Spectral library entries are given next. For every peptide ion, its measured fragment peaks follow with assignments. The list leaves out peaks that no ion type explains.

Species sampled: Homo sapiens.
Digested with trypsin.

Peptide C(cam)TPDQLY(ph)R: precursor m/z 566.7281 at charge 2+
```
	262.086 (int. 32) b2
	341.143 (int. 44) PDQ internal
	418.150 (int. 33) y2
	427.675 (int. 34) y6-NH3++
	436.187 (int. 485) y6++
	477.709 (int. 46) y7-H2O++
	486.710 (int. 85) y7++
	531.229 (int. 146) y3
	557.717 (int. 50) prec-H2O++
	558.225 (int. 30) prec-NH3++
	642.274 (int. 51) y4-NH3
	659.289 (int. 106) y4
	756.312 (int. 33) y5-H2O
	774.322 (int. 126) y5
	853.360 (int. 31) y6-H2O
	854.336 (int. 41) y6-NH3
	871.370 (int. 1000) y6
	972.419 (int. 38) y7
```
Confidence: 99%

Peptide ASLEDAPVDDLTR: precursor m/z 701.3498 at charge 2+
```
	383.188 (int. 67) b4-H2O
	389.245 (int. 52) y3
	427.183 (int. 40) PVDD internal
	488.232 (int. 52) a5
	498.222 (int. 47) b5-H2O
	504.277 (int. 36) y4
	516.225 (int. 146) b5
	559.273 (int. 47) a6
	587.263 (int. 42) b6
	619.299 (int. 43) y5
	622.310 (int. 294) y11++
	665.831 (int. 43) y12++
	718.381 (int. 63) y6
	815.425 (int. 1000) y7
	886.460 (int. 302) y8
	983.484 (int. 52) y9-H2O
	984.463 (int. 55) y9-NH3
	1001.496 (int. 41) y9
	1130.532 (int. 49) y10
```
Confidence: 99%

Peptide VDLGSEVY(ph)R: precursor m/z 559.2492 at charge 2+
```
	395.663 (int. 46) y6++
	418.143 (int. 113) y2
	452.208 (int. 64) y7++
	472.239 (int. 66) b5
	509.715 (int. 36) y8++
	517.219 (int. 197) y3
	550.249 (int. 129) prec-H2O++
	628.248 (int. 18) y4-H2O
	646.264 (int. 193) y4
	715.285 (int. 20) y5-H2O
	733.297 (int. 413) y5
	772.310 (int. 32) y6-H2O
	790.318 (int. 1000) y6
	903.393 (int. 34) y7
	1000.416 (int. 58) y8-H2O
	1018.428 (int. 155) y8
```
Confidence: 99%